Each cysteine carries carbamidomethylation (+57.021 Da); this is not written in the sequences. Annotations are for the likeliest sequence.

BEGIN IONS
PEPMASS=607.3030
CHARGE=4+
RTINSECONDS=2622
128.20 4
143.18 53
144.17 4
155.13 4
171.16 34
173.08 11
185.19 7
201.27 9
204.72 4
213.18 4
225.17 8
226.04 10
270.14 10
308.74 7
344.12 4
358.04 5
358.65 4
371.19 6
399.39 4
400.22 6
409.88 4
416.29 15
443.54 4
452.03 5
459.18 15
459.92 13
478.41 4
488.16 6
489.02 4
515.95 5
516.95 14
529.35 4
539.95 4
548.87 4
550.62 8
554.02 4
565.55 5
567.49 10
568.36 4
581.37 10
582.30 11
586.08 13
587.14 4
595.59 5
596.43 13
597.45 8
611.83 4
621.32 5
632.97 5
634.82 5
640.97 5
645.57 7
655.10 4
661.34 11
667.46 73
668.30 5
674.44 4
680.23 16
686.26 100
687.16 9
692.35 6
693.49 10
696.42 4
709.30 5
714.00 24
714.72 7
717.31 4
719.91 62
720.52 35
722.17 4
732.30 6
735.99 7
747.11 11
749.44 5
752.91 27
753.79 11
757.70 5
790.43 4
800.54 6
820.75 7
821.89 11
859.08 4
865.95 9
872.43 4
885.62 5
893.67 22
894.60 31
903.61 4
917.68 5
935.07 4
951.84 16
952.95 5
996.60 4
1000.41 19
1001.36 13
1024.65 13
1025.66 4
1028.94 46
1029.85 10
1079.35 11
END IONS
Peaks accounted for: y4 416.29; y5 529.35; y7 749.44; y9 893.67; y10 1024.65; y11^2 581.37; y15^2 821.89; y17^3 596.43; y18^2 951.84; y19^2 1000.41; y19^3 667.46; y20^2 1028.94; y20^3 686.26; y21^2 1079.35; y21^3 719.91; y22^3 752.91; b2 171.16; b3 270.14; b4 371.19; a2 143.18; y10 iso1 1025.66
Top hit: AVVTGPDGSERPVHMGSYGIGPSR
Match confidence: high
Chemical formula: C103H164N32O34S | Theoretical neutral mass: 2425.1808 Da | Explained intensity: 49% | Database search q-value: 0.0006 | Protein match: Proline--tRNA ligase (proS, A9W1L5) | Precursor neutral mass: 2425.183 Da

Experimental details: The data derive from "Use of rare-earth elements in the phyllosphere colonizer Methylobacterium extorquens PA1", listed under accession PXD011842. Sample from Methylorubrum extorquens PA1. Sample conditions: strain: PA1; material: bacterial cells. Proteins were cut into peptides with trypsin. Instrument: Orbitrap Fusion, HCD. Fragment masses are of low resolution, good to about 0.5 m/z.